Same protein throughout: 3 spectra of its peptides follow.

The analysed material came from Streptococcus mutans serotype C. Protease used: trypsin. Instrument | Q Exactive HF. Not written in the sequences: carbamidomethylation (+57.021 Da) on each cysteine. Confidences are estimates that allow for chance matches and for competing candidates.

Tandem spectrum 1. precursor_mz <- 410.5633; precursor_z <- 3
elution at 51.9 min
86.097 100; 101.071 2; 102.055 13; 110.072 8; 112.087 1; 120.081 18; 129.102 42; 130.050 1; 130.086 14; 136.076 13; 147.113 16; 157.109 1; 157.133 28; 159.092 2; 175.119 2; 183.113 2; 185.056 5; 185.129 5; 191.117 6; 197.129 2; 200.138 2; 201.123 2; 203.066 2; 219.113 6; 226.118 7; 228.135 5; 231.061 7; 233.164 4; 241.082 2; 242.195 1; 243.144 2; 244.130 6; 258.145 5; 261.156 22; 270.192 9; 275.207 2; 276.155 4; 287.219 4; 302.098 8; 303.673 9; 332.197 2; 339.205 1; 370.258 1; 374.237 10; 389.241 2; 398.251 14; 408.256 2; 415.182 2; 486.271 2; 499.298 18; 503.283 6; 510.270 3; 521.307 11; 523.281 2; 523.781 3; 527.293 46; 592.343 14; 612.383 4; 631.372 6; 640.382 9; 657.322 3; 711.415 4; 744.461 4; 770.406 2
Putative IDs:
1. ALDDALKNIEK - 99%
Peak annotations:
ion	m/z
immonium L/I	86.10
y1-H2O	129.10
a2	157.13
y1	147.11
y1-NH3	130.09
immonium E	102.06
internal-DDA	302.10
y5	631.37
y4	503.28
y2-H2O	258.15
b2	185.13
y6	744.46
y2	276.16
b4	415.18
y7 2+	408.26
y9 2+	523.28
y3	389.24

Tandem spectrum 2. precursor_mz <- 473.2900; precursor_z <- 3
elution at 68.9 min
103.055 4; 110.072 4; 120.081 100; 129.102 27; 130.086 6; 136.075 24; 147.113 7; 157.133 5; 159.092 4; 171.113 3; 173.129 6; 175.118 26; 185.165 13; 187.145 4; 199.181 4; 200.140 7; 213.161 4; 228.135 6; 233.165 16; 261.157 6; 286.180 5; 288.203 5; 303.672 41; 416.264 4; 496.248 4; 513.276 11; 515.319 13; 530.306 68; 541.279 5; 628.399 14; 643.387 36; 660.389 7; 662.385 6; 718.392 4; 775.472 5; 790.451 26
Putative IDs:
1. TKTIAIFINQLR - 99%
Peak annotations:
ion	m/z
immonium F	120.08
y4	530.31
y5	643.39
y1	175.12
y6	790.45
internal-IF-CO	233.17
b6	628.40
b5	515.32
y4-NH3	513.28
internal-IN-CO	200.14
internal-IN	228.14
internal-IF	261.16
b7	775.47
y2	288.20
y3	416.26

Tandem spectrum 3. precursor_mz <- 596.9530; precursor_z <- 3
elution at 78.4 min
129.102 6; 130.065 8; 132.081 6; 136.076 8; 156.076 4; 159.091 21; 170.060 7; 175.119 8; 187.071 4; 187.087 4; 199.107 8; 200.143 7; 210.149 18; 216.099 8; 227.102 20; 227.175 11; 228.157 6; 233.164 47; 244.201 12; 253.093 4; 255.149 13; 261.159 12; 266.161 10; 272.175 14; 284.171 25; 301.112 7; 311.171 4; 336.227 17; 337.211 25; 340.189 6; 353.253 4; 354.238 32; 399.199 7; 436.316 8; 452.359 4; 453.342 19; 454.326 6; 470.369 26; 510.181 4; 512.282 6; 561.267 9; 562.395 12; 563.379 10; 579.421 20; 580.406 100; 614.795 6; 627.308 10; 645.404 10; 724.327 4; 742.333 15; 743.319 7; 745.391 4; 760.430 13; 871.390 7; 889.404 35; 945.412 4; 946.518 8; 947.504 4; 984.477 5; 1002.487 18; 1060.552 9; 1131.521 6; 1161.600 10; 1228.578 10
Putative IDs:
1. FLADNPEIFDDIDHK - 99%
Peak annotations:
ion	m/z
a2	233.16
y7	889.40
y2	284.17
y8	1002.49
y6	742.33
b2	261.16
y2-H2O	266.16
y10	1228.58
y5	627.31
b5	561.27
y3	399.20
internal-ADN	301.11
y7-H2O	871.39
internal-PEI	340.19
y1-H2O	129.10
y10 2+	614.80
y9	1131.52
y4	512.28
y8-H2O	984.48
y6-H2O	724.33
Probable co-eluting peptide: WLGGTLTNWDTIQKR (3+, m/z 596.99): y1 175.12, y5 645.40, y6 760.43, y8 1060.55, y9 1161.60

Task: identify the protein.
Protein RecA (recA, P27624).

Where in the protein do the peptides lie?
ALDDALKNIEK (22-32), TKTIAIFINQLR (198-209), FLADNPEIFDDIDHK (325-339).

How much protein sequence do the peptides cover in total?
They account for 38 of the protein's 383 residues (10%).